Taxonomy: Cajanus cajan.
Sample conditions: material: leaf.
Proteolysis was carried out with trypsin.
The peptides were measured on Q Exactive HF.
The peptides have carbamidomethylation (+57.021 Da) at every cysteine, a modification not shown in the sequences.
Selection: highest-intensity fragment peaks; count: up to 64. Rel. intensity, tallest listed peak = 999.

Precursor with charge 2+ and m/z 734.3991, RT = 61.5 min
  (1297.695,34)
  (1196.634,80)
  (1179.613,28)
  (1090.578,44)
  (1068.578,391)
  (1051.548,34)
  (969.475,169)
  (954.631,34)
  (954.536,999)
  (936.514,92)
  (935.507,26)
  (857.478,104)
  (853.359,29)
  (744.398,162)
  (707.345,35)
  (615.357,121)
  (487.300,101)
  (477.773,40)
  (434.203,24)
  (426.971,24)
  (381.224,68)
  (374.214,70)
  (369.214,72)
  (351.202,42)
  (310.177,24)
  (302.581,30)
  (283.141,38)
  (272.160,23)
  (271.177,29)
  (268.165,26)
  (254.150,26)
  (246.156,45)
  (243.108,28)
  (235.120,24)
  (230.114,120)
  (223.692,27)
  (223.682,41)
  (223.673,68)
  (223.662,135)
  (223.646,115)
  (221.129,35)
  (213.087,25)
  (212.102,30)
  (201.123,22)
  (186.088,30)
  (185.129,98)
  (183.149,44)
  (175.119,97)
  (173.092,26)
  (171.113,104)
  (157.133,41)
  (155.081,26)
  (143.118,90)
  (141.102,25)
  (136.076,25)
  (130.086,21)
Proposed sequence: VATQNPIEQLQAR [99%]
Mods: none; Calculated mass: 1466.7841 Da; Precursor mass error: -0.3 ppm; Intensity explained: 64%; Observed mass: 1466.784 Da
Explained peaks:
175.119  y1+ +R
246.156  y2+ +A
374.214  y3+ +Q
487.300  y4+ +L
615.357  y5+ +Q
744.398  y6+ +E
857.478  y7+ +I
954.536  y8+ +P
477.773  y8++
1068.578  y9+ +N
1196.634  y10+ +Q
1297.695  y11+ +T
171.113  b2+ +VA
272.160  b3+ +T
1051.548  y9-NH3+
1179.613  y10-NH3+
254.150  b3-H2O+
143.118  a2+
155.081  internal AT-H2O
173.092  internal AT
212.102  internal NP
230.114  internal TQ
243.108  internal QN